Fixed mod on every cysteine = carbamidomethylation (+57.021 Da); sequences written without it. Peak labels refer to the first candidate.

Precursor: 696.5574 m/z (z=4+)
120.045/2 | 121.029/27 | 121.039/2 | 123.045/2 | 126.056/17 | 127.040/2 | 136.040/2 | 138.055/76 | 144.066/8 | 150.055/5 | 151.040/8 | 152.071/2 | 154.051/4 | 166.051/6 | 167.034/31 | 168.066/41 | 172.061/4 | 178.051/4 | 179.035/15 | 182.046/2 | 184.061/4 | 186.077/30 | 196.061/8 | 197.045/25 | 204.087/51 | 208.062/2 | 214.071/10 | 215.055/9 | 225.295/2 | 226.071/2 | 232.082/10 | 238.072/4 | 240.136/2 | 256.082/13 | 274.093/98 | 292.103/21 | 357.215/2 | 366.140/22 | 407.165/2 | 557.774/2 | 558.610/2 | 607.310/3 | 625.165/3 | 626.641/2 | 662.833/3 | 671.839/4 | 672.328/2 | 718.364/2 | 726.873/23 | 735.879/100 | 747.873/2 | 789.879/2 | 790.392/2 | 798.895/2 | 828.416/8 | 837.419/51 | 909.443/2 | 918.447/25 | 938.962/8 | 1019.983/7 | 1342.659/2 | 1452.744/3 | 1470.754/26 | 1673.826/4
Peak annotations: no ion series assigned
Likeliest peptide: not identified
Measured neutral mass: 2782.200 Da

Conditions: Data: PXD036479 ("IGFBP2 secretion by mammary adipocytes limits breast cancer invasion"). The material is from Homo sapiens. Conditions of this sample: material: conditioned medium; extract: GFP-trap immunoprecipitation after DTBP cross-linking. Proteolysis was carried out with trypsin. Setup: Q Exactive HF, HCD.